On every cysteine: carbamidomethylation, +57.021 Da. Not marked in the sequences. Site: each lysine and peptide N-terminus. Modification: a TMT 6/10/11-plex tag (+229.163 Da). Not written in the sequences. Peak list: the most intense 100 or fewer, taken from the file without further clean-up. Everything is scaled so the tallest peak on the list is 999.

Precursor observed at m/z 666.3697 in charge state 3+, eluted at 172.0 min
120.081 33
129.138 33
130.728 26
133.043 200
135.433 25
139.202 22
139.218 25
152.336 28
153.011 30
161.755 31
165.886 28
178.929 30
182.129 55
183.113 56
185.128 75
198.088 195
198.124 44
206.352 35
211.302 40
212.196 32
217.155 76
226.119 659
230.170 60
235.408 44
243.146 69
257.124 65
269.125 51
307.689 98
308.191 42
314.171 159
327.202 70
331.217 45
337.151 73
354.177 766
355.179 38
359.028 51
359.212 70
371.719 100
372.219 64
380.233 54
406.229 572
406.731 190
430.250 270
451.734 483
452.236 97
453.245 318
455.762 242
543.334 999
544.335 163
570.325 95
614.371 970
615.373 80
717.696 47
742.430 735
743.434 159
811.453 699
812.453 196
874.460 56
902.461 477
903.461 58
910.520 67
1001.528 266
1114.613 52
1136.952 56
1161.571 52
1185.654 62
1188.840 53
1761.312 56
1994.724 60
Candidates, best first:
  EALAQCVLAEIPQQVV: 0.99
Modified residues: only the fixed ones
Formula: C85[13C]4H150N21[15N]O27S
Mass error: +0.3 ppm
Explained intensity: 63%
Bonds covered: 11 of 15
Taxon: Homo sapiens
Order not shown by the fragments: E10-I11, P12-Q14
Peak annotations: y2 at 217.16 | y5 at 570.33 | b1 at 359.21 | b2 at 430.25 | b3 at 543.33 | b4 at 614.37 | b5 at 742.43 | b6 at 902.46 | b7 at 1001.53 | b8 at 1114.61 | b9 at 1185.65 | y3-H2O at 327.20 | a1 at 331.22 | a6 at 874.46 | internal AL at 185.13 | internal PQ-CO at 198.12 | internal PQ at 226.12 | internal QQ at 257.12 | internal LAE at 314.17 | internal PQQ at 354.18 | internal PQQV at 453.25 | C(cam) immonium at 133.04 | intact tag at 230.17 | reporter ion at 129.14 | internal PQQ isotope at 355.18 | b3 isotope at 544.34 | b4 isotope at 615.37 | b5 isotope at 743.43 | b6 isotope at 903.46

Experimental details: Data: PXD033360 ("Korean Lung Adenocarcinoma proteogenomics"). Species sampled: Homo sapiens. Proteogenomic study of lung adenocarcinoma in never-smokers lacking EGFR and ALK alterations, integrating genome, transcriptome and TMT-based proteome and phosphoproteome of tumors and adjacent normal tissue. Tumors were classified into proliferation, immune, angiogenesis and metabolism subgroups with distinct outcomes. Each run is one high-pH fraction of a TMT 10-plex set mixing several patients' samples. Conditions of this sample: material: lung tissue; clinical group: never-smoker lung adenocarcinoma without EGFR or ALK alteration; extract: tryptic peptides, high-pH reversed-phase fraction, global proteome; fraction: 12. For digestion, trypsin was used. Spectra were recorded on Q Exactive using HCD fragmentation.